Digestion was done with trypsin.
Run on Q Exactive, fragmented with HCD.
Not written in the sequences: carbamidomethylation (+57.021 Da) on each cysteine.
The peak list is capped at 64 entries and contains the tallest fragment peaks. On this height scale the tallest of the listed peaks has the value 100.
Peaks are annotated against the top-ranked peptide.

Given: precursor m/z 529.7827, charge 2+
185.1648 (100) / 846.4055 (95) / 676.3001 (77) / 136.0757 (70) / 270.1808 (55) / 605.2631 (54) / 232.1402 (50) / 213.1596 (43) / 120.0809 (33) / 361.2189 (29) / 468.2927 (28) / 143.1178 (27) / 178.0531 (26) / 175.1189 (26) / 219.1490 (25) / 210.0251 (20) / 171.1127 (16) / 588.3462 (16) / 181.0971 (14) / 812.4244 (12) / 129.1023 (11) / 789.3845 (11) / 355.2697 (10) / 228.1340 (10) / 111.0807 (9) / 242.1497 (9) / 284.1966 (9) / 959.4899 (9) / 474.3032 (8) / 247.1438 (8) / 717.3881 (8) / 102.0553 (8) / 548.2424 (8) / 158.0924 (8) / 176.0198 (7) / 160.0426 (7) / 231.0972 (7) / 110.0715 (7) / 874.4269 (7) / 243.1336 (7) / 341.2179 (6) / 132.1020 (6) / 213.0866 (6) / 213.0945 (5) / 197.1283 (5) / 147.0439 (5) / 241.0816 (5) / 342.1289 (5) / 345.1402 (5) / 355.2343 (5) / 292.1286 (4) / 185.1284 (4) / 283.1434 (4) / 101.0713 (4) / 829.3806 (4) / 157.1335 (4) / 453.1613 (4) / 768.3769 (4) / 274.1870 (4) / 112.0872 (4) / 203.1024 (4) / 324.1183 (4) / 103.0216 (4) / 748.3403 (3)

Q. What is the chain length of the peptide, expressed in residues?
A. A total of 11 residues.

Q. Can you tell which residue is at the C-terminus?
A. Arginine (R)

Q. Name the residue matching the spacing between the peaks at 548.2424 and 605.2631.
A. The distance between the peaks is 57.0207, which fits the residue mass of glycine (G), 57.0215.

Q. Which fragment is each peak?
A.
112.0872  imm(R-NH3)
143.1178  internal-LG-CO
157.1335  internal-LA-CO
158.0924  y1-NH3
171.1127  internal-LG
175.1189  y1
185.1284  internal-LA
185.1648  a2
213.1596  b2
232.1402  y2
242.1497  internal-GLA
270.1808  b3
284.1966  internal-LGL
355.2343  internal-LGLA
548.2424  y5
605.2631  y6
676.3001  y7
789.3845  y8
829.3806  y9-NH3
846.4055  y9
959.4899  y10

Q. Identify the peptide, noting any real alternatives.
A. VLGLAGSNDGR
Probability correct: 99%

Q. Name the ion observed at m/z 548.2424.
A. Ion: y5. m/z: 548.2424. Corresponds to the last 5 residues (SNDGR), charge 1+.

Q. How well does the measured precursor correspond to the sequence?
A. The computed m/z is 529.7831; the error is therefore -0.7 ppm.

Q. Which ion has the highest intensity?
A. m/z: 185.1648 | Ion: a2 | Description: the first 2 residues (VL), charge 1+, minus CO